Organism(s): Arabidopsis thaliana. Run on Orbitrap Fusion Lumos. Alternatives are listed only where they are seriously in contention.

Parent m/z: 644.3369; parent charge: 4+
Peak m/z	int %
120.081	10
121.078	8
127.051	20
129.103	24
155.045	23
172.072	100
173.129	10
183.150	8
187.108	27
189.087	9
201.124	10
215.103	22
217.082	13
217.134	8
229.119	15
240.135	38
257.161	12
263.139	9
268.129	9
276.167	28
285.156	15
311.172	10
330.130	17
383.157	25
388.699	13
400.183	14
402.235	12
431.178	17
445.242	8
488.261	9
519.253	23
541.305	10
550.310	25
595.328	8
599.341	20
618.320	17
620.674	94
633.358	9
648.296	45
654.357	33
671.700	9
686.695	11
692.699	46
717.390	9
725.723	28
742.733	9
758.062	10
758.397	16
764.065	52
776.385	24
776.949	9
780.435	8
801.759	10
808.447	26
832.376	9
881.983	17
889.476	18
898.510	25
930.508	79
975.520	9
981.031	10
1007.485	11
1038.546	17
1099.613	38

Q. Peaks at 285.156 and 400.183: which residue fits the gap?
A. Difference 115.027, in line with aspartate (D) (residue mass 115.027).

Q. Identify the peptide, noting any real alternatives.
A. GNIDVDTPFGAM[Oxidation]KLPIIKEGGETR
Assignment confidence: 99%
Lower-ranked matches: none close

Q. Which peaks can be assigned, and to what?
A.
276.17  y2
519.25  y5
648.30  y6
776.39  y7
388.70  y7++
889.48  y8
445.24  y8++
1099.61  y10
550.31  y10++
808.45  y15++
881.98  y16++
930.51  y17++
620.67  y17+++
981.03  y18++
654.36  y18+++
1038.55  y19++
692.70  y19+++
725.72  y20+++
764.07  y21+++
801.76  y22+++
172.07  b2
285.16  b3
400.18  b4
541.31  y10-H2O++
898.51  y17-CH4SO++
155.05  b2-NH3
268.13  b3-NH3
383.16  b4-NH3
257.16  a3
187.11  int(DV-CO)
189.09  int(DT-CO)
201.12  int(ID-CO)
215.10  int(DV)
217.08  int(DT)
229.12  int(ID)
330.13  int(DVD)
431.18  int(DVDT)
120.08  imm. F